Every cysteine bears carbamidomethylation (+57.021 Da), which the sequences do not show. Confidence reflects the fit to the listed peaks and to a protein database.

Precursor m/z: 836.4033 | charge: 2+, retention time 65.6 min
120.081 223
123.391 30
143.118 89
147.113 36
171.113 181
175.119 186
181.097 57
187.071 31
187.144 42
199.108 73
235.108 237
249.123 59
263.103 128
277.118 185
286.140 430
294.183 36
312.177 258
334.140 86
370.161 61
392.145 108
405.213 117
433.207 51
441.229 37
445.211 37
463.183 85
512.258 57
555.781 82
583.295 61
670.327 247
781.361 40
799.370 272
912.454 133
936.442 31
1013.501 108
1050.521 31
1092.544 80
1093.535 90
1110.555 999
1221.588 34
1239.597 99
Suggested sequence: VADFEPTIESAAEHR
Chance of being right: 0.99
Modified residues: none; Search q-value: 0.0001; Organism: Staphylococcus aureus; Observed mass: 1670.792 Da; Stretches of unproven order: V1-A2, A12-E13
Assignments:
120.08 → immonium F
143.12 → a2
171.11 → b2
175.12 → y1
181.10 → internal PT-H2O
187.07 → internal AD
199.11 → internal PT
235.11 → internal DF-CO
249.12 → internal FE-CO
263.10 → internal DF
277.12 → internal FE
286.14 → b3
312.18 → y2
334.14 → internal ADF
392.15 → internal DFE
405.21 → a4
433.21 → b4
463.18 → internal ADFE
512.26 → y4
555.78 → y10++
583.30 → y5
670.33 → y6
781.36 → y7-H2O
799.37 → y7
912.45 → y8
1013.50 → y9
1092.54 → y10-H2O
1093.54 → y10-NH3
1110.56 → y10
1221.59 → y11-H2O
1239.60 → y11

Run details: The analysed material came from Staphylococcus aureus. Cells were lysed with lysostaphin and deoxycholate, reduced with TCEP, alkylated with chloroacetamide, precipitated with chloroform-methanol, digested with trypsin and desalted on C18. Analysis was by nanoLC reversed-phase C18 on a Q Exactive HF-X with nano-ESI. Conditions of this sample: strain: SA191REV (sequence type 239); material: cells; medium: LB. The peptides come from proteins digested with trypsin.